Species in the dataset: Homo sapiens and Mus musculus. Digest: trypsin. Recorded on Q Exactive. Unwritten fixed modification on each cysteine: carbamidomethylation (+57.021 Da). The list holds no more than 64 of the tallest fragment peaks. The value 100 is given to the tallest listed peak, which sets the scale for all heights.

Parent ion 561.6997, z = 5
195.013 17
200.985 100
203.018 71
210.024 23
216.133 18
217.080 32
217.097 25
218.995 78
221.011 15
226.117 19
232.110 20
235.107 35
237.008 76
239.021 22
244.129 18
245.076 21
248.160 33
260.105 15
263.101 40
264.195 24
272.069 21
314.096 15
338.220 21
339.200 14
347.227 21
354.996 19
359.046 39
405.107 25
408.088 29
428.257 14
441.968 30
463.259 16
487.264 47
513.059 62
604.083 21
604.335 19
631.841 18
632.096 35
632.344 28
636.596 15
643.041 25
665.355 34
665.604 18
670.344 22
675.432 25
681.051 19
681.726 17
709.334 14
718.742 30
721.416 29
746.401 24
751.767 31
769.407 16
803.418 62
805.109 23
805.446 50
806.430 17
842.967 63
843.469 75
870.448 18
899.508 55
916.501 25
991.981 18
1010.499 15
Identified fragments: 235.11 (a2) | 248.16 (y2) | 263.10 (b2) | 338.22 (y6²⁺) | 347.23 (y3) | 405.11 (internal DEC) | 675.43 (y6) | 681.05 (y18³⁺) | 718.74 (y19³⁺) | 721.42 (y13²⁺) | 751.77 (y20³⁺) | 805.11 (y21³⁺) | 805.45 (y14-H2O²⁺) | 842.97 (y15²⁺) | 843.47 (y15²⁺ isotope) | 899.51 (y16²⁺) | 991.98 (b17-H2O²⁺)
Peptide: FDECVLDKLGWVRPDLGELSKVTK (90%)
Modifications: only the fixed ones; Molecular formula: C126H202N32O38S; Precursor error: +1.5 ppm; Intensity explained: 31%; Cleavages seen: 11 of 23; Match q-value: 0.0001; From protein: NADH dehydrogenase [ubiquinone] 1 alpha subcomplex subunit 8 (NDUFA8, P51970); Protein positions: 107-130; Species: Homo sapiens; Precursor neutral mass: 2803.462 Da